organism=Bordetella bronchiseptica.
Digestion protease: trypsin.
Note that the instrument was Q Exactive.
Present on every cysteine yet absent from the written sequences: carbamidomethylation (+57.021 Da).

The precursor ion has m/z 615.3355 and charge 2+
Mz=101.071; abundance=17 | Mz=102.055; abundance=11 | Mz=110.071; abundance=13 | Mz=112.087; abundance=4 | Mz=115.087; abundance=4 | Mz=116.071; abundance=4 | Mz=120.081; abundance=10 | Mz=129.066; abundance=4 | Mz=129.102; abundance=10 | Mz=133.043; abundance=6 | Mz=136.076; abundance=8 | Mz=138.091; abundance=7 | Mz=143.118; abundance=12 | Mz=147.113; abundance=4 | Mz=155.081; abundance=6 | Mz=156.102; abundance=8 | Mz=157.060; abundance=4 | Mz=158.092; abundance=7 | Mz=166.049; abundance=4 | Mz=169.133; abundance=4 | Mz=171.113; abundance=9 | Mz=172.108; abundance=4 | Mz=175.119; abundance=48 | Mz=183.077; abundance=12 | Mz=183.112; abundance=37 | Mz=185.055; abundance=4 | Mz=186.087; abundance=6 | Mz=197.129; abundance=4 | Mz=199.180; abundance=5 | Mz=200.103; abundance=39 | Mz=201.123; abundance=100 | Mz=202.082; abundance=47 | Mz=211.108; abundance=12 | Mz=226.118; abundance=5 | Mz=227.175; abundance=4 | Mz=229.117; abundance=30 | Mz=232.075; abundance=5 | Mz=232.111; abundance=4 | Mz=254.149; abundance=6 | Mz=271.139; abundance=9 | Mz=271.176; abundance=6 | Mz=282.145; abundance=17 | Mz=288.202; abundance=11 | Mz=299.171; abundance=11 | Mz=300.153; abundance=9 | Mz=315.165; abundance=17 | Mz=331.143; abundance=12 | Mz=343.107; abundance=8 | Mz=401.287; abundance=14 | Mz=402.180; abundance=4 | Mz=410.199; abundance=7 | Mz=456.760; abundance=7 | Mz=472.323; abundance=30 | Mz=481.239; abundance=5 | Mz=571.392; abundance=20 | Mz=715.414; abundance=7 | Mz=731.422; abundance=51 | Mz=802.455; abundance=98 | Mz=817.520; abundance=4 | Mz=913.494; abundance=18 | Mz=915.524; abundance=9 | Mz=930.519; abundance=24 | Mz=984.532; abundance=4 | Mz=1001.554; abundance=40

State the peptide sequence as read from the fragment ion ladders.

The precursor is at m/z 615.3355, its charge is 2+, and its neutral mass is 1228.656 Da.

The y ions, taken from the C-terminus, build up from water plus a proton (19.018):
y1 175.119: +156.101 = R
y2 288.202: +113.083 = L/I
y3 401.287: +113.085 = L/I
y4 472.323: +71.036 = A
y5 571.392: +99.069 = V
y6 731.422: +160.030 = C(+57.02)
y7 802.455: +71.033 = A
y8 930.519: +128.064 = Q
y9 1001.554: +71.035 = A
Last y ion to whole peptide (MH+): 228.11 = a gap that may be D + L/I, or E + V, or M + P (this step gives no order)

From the N-terminus, the b series, with one proton (1.007) as its origin:
b2 229.117: +228.110 = a gap that may be D + L/I, or E + V, or M + P (this step gives no order)
b3 300.153: +71.036 = A

The steps fix <gap 228.110>AQACVALLR, where a mass stands for residues that they leave open. Each L may be isoleucine.

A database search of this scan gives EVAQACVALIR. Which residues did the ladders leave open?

Gap 228.110 -> EV (228.111)
The peptide's calculated mass is 1228.660 Da.

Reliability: confident
What each peak is:
101.07: imm. Q
102.06: a1+
112.09: imm. R-NH3
133.04: imm. C(cam)
143.12: int VA-CO
158.09: y1-NH3+
171.11: int VA
172.11: int AQ-CO
175.12: y1+
199.18: int LI-CO
200.10: int AQ
201.12: a2+
211.11: b2-H2O+
227.18: int LI
229.12: b2+
232.08: int AC
271.14: int AQA
271.18: y2-NH3+
282.15: b3-H2O+
288.20: y2+
299.17: int VAQ
300.15: b3+
331.14: int ACV
401.29: y3+
402.18: int ACVA
410.20: b4-H2O+
472.32: y4+
481.24: b5-H2O+
571.39: y5+
731.42: y6+
802.46: y7+
913.49: y8-NH3+
930.52: y8+
984.53: y9-NH3+
1001.55: y9+